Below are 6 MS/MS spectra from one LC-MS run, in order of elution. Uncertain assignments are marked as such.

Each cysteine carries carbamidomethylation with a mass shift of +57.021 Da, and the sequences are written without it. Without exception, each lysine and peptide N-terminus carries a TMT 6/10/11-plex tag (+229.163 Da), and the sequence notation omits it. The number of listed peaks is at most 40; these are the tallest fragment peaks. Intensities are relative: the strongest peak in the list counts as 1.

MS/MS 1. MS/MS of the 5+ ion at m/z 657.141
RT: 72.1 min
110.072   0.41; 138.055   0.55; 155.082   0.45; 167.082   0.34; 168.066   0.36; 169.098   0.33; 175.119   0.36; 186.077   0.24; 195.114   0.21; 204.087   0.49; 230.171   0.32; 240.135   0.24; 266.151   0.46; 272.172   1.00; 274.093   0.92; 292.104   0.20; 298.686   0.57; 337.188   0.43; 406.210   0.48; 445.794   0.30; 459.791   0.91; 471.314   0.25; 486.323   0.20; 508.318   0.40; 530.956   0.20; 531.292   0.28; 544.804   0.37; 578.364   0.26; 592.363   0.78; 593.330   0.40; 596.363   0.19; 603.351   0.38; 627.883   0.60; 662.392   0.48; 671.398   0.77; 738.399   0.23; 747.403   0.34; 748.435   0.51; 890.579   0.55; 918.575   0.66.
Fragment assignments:
internal PG 155.082
internal AP 169.098
y1 175.119
internal PP 195.114
tag ion 230.171
internal PAA 240.135
internal APP 266.151
y2 272.172
y5++ 298.686
internal PPAA 337.188
b7++ 459.791
b8++ 508.318
y11-H3PO4++ 544.804
b10++ 592.363
y12-H3PO4++ 593.330
y5 596.363
b11++ 627.883
b12-H2O++ 662.392
b12++ 671.398
b14++ 748.435
a7 890.579
b7 918.575
Top candidate: RAPPGPLPPAASPGPPAAS(ph)PPAAPSS(ph)PRAPR
How sure: likely
Close rivals: RAPPGPLPPAAS(ph)PGPPAASPPAAPSS(ph)PRAPR - long shot

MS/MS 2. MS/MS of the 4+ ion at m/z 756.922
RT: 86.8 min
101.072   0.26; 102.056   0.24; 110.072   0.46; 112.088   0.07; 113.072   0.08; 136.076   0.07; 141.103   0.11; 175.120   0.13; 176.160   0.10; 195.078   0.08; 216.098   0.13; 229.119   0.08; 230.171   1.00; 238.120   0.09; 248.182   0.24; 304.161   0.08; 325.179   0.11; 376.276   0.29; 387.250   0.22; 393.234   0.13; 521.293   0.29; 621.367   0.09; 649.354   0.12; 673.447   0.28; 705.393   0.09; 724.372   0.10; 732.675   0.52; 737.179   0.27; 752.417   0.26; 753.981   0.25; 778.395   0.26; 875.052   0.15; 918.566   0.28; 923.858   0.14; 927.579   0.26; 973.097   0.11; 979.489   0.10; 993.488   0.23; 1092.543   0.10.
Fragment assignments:
imm Q 101.072
imm E 102.056
imm R-NH3 112.088
imm Y 136.076
tag ion 230.171
y1 376.276
b1 393.234
b2 521.293
b3 649.354
y4 673.447
precursor-H2O++++ 752.417
y10-H3PO4++ 753.981
b4 778.395
b6 993.488
Top candidate: YQQETNVSQLPGRPKS(ph)PLSK
How sure: very likely
Close rivals: none close
Calculated mass: 3023.6414 Da
Bonds covered: 7 of 19

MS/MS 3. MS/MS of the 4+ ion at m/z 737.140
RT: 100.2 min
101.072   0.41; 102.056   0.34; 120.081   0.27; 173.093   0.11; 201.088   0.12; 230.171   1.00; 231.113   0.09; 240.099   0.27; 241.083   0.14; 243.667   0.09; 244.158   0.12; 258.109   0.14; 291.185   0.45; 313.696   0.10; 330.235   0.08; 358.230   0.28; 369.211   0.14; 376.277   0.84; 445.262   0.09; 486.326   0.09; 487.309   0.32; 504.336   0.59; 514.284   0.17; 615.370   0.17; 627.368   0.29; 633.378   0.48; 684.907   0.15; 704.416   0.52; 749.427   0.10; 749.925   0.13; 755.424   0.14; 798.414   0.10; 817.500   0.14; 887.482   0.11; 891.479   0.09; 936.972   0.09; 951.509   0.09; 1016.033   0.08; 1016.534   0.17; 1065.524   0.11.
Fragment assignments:
imm Q 101.072
imm E 102.056
imm F 120.081
internal AE-CO 173.093
internal AE 201.088
tag ion 230.171
internal EQ-H2O 240.099
y2-NH3++ 244.158
internal EQ 258.109
a1 330.235
b1 358.230
y1 376.277
b2 445.262
y2-H2O 486.326
y2-NH3 487.309
y2 504.336
b3-H3PO4 514.284
y3-H2O 615.370
b4-H3PO4 627.368
y3 633.378
b8-H3PO4++ 684.907
y4 704.416
b9-H3PO4++ 749.427
b9-H3PO4++ isotope 749.925
b5-H3PO4 755.424
b9++ 798.414
y5 817.500
b11-H3PO4++ 887.482
b12-H3PO4++ 951.509
b13-H3PO4++ 1016.033
b13-H3PO4++ isotope 1016.534
Top candidate: QSS(ph)LQQQKEFEQELAEQK
How sure: very likely
Close rivals: none close
Calculated mass: 2944.5152 Da
Bonds covered: 8 of 17
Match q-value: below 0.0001

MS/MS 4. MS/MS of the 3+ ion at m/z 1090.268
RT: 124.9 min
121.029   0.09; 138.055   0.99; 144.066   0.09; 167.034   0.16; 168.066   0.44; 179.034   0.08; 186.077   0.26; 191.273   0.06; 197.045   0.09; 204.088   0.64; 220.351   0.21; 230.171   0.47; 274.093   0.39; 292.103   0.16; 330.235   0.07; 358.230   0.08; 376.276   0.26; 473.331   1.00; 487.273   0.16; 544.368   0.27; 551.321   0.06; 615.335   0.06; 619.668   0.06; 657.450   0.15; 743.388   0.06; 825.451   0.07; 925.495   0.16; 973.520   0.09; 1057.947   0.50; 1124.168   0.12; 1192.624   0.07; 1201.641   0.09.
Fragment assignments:
tag ion 230.171
a1 330.235
b1 358.230
y1 376.276
y2 473.331
b2 487.273
y3 544.368
internal PTAPAL 551.321
b4 615.335
y4 657.450
b5 743.388
b7-H3PO4 925.495
b17-H3PO4++ 973.520
Top candidate: QEAGQIS(ph)PNRPTSVPTAPALSSIIAPK
How sure: likely
Close rivals: none close

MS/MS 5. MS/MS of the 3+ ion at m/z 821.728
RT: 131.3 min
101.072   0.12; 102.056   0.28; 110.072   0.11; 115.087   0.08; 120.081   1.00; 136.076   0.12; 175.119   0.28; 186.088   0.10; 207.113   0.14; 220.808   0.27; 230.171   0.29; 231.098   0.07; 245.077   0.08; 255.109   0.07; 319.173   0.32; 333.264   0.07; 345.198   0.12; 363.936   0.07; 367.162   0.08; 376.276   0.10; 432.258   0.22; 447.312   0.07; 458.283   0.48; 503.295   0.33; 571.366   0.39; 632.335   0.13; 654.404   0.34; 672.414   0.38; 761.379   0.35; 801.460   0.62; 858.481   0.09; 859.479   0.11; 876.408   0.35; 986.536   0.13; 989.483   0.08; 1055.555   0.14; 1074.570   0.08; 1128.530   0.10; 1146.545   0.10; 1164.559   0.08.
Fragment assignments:
imm Q 101.072
imm E 102.056
imm F 120.081
y1 175.119
internal GQ 186.088
tag ion 230.171
internal TE 231.098
internal DE 245.077
y3 319.173
b1 345.198
y4 432.258
b2 458.283
y5 503.295
b3 571.366
y6 632.335
b4-H2O 654.404
b4 672.414
y7 761.379
b5 801.460
b6 858.481
y8 876.408
b7 986.536
y9 989.483
b8-H2O 1055.555
Top candidate: DLLTEGQSFS(ph)SLDEEALGSR
How sure: long shot
Close rivals: DLLTEGQSFSS(ph)LDEEALGSR - long shot; DLLTEGQS(ph)FSSLDEEALGSR - long shot

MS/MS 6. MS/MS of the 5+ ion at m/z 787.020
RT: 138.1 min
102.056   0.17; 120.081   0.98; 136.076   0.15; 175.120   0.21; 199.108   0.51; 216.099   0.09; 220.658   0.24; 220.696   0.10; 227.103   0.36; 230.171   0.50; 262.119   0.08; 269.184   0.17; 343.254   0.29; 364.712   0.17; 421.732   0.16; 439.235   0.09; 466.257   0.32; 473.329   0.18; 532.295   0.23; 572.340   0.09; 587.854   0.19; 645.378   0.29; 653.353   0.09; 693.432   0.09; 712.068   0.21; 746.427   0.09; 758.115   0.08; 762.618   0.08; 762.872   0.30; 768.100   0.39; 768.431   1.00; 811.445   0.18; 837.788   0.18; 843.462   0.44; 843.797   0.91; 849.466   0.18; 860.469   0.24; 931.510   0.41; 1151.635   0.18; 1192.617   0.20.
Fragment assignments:
imm E 102.056
imm F 120.081
y1 175.120
tag ion 230.171
b3 532.295
y8++ 587.854
b4 645.378
b5 746.427
b6 860.469
b7 931.510
y19-H3PO4++ 1151.635
b9 1192.617
Top candidate: SQSLTNAFNLPEPAPPRPSLS(ph)QDEVKAETIR
How sure: toss-up
Close rivals: SQSLTNAFNLPEPAPPRPS(ph)LSQDEVKAETIR - long shot; SQSLTNAFNLPEPAPPRPSLSQDEVKAET(ph)IR - long shot

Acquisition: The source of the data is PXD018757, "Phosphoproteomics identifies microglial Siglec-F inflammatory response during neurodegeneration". Species sampled: Mus musculus. The sample: method: TMT labelled, phosphopeptide enrichment, LC-MS/MS. Protease: trypsin. Fragmented using HCD.